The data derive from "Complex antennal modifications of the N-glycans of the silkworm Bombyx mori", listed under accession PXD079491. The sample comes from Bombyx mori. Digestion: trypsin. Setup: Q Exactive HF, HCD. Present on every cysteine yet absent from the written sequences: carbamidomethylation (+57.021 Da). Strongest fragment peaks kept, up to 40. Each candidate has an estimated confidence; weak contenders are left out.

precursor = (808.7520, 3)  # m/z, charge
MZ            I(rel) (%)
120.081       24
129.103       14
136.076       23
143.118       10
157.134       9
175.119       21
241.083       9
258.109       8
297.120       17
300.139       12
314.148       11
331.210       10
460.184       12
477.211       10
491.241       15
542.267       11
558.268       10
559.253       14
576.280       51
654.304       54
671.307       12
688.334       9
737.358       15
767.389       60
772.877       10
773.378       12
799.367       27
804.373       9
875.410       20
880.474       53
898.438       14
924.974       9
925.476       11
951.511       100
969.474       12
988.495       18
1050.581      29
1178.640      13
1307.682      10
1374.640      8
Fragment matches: 175.119 is y1 +R; 331.210 is y3 +GV; 491.241 is y4 +C; 654.304 is y5 +Y; 767.389 is y6 +I; 880.474 is y7 +I; 951.511 is y8 +A; 1050.581 is y9 +V; 1178.640 is y10 +Q; 1307.682 is y11 +E; 924.974 is y16²⁺; 314.148 is b3 +QGQ; 477.211 is b4 +Y; 576.280 is b5 +V; 804.373 is b7 +PM; 875.410 is b8 +A; 988.495 is b9 +I; 1374.640 is b12 +EEQ; 297.120 is b3-NH3; 460.184 is b4-NH3; 558.268 is b5-H2O; 559.253 is b5-NH3; 258.109 is internal-EQ; 300.139 is internal-PMA; 542.267 is internal-PMAIE; 671.307 is internal-PMAIEE; 136.076 is imm(Y); 925.476 is y16²⁺ 13C
Suggested sequence: QGQYVPMAIEEQVAIIYCGVR (confident)
PTMs: only the fixed ones
Formula: C107H170N28O32S2
Cleavages seen: 16 of 20
Taxon: Bombyx mori
Neutral mass: 2423.234 Da
Order taken from the database: Q1-Q3, P6-M7, G19-V20